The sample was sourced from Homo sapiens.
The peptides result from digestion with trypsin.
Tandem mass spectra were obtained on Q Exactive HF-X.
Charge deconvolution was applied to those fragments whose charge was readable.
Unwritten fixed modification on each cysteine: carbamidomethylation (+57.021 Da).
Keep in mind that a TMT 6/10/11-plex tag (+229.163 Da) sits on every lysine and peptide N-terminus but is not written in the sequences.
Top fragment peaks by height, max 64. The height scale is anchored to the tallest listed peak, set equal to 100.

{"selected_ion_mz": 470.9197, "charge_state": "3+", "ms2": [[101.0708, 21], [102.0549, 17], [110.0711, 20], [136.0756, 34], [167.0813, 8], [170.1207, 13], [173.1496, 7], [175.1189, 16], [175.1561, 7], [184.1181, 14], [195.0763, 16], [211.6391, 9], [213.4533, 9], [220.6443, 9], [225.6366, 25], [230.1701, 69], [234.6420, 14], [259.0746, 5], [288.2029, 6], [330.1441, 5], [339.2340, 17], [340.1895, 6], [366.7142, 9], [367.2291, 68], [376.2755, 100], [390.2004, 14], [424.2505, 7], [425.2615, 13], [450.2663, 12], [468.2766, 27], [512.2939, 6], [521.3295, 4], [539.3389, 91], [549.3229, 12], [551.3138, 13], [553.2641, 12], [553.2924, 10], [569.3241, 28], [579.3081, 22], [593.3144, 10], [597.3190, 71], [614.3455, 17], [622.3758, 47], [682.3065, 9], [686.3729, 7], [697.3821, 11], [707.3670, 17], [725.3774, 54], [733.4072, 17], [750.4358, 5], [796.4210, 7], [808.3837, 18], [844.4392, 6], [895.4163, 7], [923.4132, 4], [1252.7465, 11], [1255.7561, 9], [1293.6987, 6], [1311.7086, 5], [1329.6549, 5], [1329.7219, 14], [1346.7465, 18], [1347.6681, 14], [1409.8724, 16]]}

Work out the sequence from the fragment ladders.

Precursor (3+) at m/z 470.9197: neutral mass 1409.737 Da.

The y series goes from the C-terminus, and its starting value is water plus a proton (19.018):
y1 376.2755: +357.2577 = K(+229.16)
y2 539.3389: +163.0634 = Y
y3 686.3729: +147.0340 = M(+15.99)
Going from the last y ion to the whole peptide (MH+): 724.37 = an unassigned stretch

b series read N-terminus first; origin at a proton (1.007):
b1 367.2291: +366.2218 = H with the terminal +229.16
b2 468.2766: +101.0475 = T
b3 597.3190: +129.0424 = E
b4 725.3774: +128.0584 = Q
What remains between the final b ion and the whole peptide (MH+, less water)? 667.36 = an unassigned stretch

matched_peptide = HTEQM[Oxidation]YK; calculated_mass = 1409.738 Da.

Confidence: very strong
Ion assignments:
376.28 → y1
539.34 → y2
686.37 → y3
367.23 → b1
184.12 → b1^2
468.28 → b2
234.64 → b2^2
597.32 → b3
725.38 → b4
521.33 → y2-H2O
622.38 → y3-CH4SO
750.44 → y4-CH4SO
796.42 → y4-H2O
450.27 → b2-H2O
225.64 → b2-H2O^2
579.31 → b3-H2O
707.37 → b4-H2O
339.23 → a1
569.32 → a3
697.38 → a4
101.07 → imm(Q)
102.05 → imm(E)
110.07 → imm(H)
136.08 → imm(Y)
230.17 → whole tag